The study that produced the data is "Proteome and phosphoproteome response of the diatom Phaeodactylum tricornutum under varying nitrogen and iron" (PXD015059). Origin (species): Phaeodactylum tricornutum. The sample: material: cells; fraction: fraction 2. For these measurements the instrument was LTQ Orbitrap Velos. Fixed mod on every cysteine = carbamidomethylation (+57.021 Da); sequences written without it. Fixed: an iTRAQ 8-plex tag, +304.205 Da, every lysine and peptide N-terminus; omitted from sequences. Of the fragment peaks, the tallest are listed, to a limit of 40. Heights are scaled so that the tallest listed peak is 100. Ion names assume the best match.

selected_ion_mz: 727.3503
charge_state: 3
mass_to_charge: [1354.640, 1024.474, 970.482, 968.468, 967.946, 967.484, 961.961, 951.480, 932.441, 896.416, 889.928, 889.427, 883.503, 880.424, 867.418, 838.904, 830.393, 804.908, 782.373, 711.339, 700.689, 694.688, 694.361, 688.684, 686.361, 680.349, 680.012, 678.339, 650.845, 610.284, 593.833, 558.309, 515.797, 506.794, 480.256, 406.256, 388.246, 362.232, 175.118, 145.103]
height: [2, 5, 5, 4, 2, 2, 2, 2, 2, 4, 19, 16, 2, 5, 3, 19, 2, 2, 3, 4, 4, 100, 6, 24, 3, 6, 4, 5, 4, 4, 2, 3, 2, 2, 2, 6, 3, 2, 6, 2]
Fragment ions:
| m/z | ion |
|---|---|
| 175.118 | y1 +R |
| 610.284 | y5 |
| 711.339 | y6 +T |
| 782.373 | y7 +A |
| 896.416 | y8 +N |
| 1024.474 | y10 +GA |
| 1354.640 | y14 |
| 406.256 | b1 +T |
| 838.904 | y17-98^2 |
| 480.256 | b7-98^2 |
| 558.309 | b9-98^2 |
| 593.833 | b10-98^2 |
| 650.845 | b11-98^2 |
| 686.361 | b12-98^2 |
| 694.688 | p-98^3 |
Proposed peptide: TPS[+79.9663]RSGSVGANATNSFSR
Confidence: 0.65
Runners-up: TPSRSGS[+79.9663]VGANATNSFSR 0.20; TPSRS[+79.9663]GSVGANATNSFSR 0.15
Measured neutral mass: 2179.029 Da